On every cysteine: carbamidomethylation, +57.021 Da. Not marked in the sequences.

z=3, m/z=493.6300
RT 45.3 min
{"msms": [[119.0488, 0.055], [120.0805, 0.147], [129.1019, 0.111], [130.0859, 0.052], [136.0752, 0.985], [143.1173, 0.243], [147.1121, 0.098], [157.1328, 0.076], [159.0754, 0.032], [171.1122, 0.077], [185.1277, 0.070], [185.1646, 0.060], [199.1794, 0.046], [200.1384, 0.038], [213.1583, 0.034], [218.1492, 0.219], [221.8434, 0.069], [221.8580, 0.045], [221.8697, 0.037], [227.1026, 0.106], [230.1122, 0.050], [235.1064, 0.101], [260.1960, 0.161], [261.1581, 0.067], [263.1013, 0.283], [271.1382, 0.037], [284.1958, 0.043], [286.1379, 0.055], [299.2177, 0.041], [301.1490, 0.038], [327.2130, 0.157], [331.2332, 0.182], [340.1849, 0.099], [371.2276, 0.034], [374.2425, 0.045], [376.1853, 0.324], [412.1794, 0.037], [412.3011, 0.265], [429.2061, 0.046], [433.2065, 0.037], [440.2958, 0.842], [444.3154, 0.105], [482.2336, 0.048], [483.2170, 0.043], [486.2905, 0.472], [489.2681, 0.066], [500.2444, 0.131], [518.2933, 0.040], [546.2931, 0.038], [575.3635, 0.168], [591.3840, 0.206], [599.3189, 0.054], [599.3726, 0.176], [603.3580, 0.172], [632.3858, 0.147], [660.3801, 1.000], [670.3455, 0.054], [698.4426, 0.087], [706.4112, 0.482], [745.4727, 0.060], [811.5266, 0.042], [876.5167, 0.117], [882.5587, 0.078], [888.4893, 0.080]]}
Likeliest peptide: RVALYGIDFLIAK
Posterior probability: 99%
Theoretical neutral mass: 1477.8657 Da | Bonds covered: 10 of 12 | Observed mass: 1477.868 Da | Stretches of unproven order: R1-A3
Peaks accounted for: 120.08: b2-NH3++; 129.10: y1-H2O+; 130.09: y1-NH3+; 136.08: Y immonium; 143.12: int. VA-CO; 147.11: y1+; 157.13: int. AL-CO; 171.11: int. VA; 185.13: int. AL; 200.14: y2-H2O+; 218.15: y2+; 235.11: int. DF-CO; 261.16: int. FL; 263.10: int. DF; 284.20: int. VAL; 286.14: int. GID; 299.22: a3+; 327.21: b3+; 331.23: y3+; 374.24: int. FLI; 376.19: int. IDF; 412.30: a4+; 433.21: int. GIDF; 440.30: b4+; 444.32: y4+; 489.27: int. IDFL; 575.36: a5+; 591.38: y5+; 603.36: b5+; 632.39: a6+; 660.38: b6+; 706.41: y6+; 876.52: y8+; 888.49: b8+
Probable co-eluting peptide: TGAAQAVALVIPELK, charge 3, m/z 494.30; its peaks: 159.08: b2+; 230.11: b3+; 260.20: y2+; 301.15: b4+; 429.21: b5+; 486.29: y4+; 500.24: b6+; 599.37: y5+; 670.35: b8+; 698.44: y6+; 811.53: y7+; 882.56: y8+

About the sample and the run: Proteolysis was carried out with trypsin.